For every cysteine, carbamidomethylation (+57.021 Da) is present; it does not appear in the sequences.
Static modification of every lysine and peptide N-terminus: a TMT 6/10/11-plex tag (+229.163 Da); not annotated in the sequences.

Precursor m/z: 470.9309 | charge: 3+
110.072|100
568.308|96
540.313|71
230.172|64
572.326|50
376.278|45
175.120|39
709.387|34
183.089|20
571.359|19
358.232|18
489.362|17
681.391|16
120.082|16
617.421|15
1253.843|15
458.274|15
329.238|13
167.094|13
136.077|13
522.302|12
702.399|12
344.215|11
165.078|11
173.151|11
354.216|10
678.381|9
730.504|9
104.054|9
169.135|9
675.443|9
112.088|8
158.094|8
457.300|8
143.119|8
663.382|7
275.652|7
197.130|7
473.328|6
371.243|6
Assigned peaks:
  175.12 y1
  371.24 y3
  458.27 y4
  571.36 y5
  702.40 y6
  344.22 b1
  457.30 b2
  572.33 b3
  709.39 b4
  158.09 y1-NH3
  354.22 y3-NH3
  681.39 a4
  104.05 imm(M)
  110.07 imm(H)
  112.09 imm(R-NH3)
  230.17 whole tag
Possible identities:
#1 NIDHMLSPVR | 0.99
Mods: only the fixed ones
Formula: C58[13C]4H104N17[15N]O17S
Error: +4.0 ppm
Cleavages seen: 8 of 9
Residues the ladder does not order: P8-V9

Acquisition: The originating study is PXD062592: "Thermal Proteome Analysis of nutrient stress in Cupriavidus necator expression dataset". Sample organism: Cupriavidus necator H16. Conditions of this sample: strain: H16; material: cells. Digestion of the proteins employed trypsin. Measured on Q Exactive. Peaks come from MaxQuant's processed lists, in which most multiply charged fragments are given as 1+.